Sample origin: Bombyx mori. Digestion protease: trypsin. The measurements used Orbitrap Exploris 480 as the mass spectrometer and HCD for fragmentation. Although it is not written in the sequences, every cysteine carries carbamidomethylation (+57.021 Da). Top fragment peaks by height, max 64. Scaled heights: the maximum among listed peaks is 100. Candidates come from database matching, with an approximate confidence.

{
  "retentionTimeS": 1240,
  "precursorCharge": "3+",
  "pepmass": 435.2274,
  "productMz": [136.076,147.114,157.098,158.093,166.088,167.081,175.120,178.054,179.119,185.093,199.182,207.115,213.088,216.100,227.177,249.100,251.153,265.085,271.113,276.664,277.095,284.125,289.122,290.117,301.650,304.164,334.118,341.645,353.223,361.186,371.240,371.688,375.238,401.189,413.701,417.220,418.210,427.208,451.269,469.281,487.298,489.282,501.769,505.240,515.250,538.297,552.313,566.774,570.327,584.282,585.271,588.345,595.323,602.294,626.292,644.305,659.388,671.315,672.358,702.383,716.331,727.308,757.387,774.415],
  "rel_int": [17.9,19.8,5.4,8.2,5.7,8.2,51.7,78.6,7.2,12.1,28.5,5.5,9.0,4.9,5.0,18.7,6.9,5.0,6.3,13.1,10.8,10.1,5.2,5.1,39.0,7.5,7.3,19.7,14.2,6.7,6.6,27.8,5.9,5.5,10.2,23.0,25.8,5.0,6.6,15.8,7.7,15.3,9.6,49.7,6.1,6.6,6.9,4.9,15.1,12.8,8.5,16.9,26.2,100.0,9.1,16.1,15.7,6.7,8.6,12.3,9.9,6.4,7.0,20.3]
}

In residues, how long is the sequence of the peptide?
Residues: 12.

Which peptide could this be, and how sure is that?
KLGSTTNPSNER
Assignment confidence: 0.99

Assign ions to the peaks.
- 175.120: y1+
- 304.164: y2+
- 418.210: y3+
- 505.240: y4+
- 602.294: y5+
- 301.650: y5++
- 716.331: y6+
- 588.345: b6+
- 702.383: b7+
- 158.093: y1-NH3+
- 584.282: y5-H2O+
- 585.271: y5-NH3+
- 469.281: b5-H2O+
- 570.327: b6-H2O+

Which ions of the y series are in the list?
y1, y2, y3, y4, y5 and y6.